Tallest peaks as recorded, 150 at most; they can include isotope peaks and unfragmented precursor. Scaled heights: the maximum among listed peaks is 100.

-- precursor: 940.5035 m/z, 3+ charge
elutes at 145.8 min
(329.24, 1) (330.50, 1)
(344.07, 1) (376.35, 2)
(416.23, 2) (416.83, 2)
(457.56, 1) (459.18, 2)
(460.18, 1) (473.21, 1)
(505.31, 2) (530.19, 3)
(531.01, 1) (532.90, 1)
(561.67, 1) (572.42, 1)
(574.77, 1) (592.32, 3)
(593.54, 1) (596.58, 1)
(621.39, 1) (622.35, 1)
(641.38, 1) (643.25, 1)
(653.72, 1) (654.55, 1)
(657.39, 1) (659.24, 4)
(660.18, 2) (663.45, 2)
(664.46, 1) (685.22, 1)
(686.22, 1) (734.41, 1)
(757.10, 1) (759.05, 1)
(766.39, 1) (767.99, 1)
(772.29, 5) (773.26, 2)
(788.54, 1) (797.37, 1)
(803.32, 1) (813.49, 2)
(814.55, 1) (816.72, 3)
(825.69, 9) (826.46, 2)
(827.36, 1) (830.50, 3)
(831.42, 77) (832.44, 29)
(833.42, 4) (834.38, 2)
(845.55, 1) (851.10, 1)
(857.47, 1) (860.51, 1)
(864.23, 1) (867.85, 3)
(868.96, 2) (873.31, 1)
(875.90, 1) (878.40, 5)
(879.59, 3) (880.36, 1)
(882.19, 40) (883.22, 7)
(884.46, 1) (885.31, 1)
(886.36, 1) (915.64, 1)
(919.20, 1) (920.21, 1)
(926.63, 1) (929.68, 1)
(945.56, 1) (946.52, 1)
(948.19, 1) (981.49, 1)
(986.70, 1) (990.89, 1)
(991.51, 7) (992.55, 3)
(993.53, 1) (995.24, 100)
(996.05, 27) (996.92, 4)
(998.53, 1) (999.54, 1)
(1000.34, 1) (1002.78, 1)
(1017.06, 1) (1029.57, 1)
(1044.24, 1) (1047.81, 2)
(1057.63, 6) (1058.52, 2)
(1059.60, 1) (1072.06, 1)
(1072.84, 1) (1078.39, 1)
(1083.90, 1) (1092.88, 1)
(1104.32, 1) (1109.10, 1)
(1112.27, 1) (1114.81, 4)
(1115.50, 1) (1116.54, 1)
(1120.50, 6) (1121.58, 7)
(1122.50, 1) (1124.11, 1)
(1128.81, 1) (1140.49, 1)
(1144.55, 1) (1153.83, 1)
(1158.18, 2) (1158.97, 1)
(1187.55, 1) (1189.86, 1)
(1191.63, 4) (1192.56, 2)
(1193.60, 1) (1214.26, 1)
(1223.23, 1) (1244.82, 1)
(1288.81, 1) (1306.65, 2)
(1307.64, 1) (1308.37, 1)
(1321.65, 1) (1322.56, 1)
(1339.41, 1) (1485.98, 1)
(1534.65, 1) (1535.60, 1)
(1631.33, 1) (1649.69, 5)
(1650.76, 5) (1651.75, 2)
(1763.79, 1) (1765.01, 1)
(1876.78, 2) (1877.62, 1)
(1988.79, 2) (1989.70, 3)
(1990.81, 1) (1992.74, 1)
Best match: [TMT6plex]-VYEGSILEADC[Nethylmaleimide]DILIPAASEK[TMT6plex]
Assignment confidence: 99%
Mods: a TMT 6/10/11-plex tag on the N-terminus, N-ethylmaleimide on C11 and a TMT 6/10/11-plex tag on K21 | Monoisotopic mass: 2818.4716 Da | Mass error: +6.0 ppm | Matched intensity: 64% | Bond coverage: 10 of 20 | Taxon: Mus musculus | Precursor neutral mass: 2818.489 Da
Fragment annotation: {"505.31": "y2", "592.32": "y3", "663.45": "y4", "831.42": "y6", "1057.63": "y8", "878.40": "b6", "991.51": "b7", "1120.50": "b8", "1191.63": "b9", "1649.69": "b12", "825.69": "b12^2+", "882.19": "b13^2+", "995.24": "b15^2+", "1114.81": "b18^2+", "1158.18": "b19^2+", "664.46": "y4 13C", "832.44": "y6 13C", "879.59": "b6 13C", "992.55": "b7 13C", "1058.52": "y8 13C", "1192.56": "b9 13C", "1650.76": "b12 13C"}

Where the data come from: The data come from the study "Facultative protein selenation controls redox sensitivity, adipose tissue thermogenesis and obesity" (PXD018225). Organism: Mus musculus. Protease for the digest: trypsin. For these measurements the instrument was LTQ Orbitrap Velos and fragmentation was done by CID. Low-resolution MS/MS; allow 0.5 m/z on fragment masses.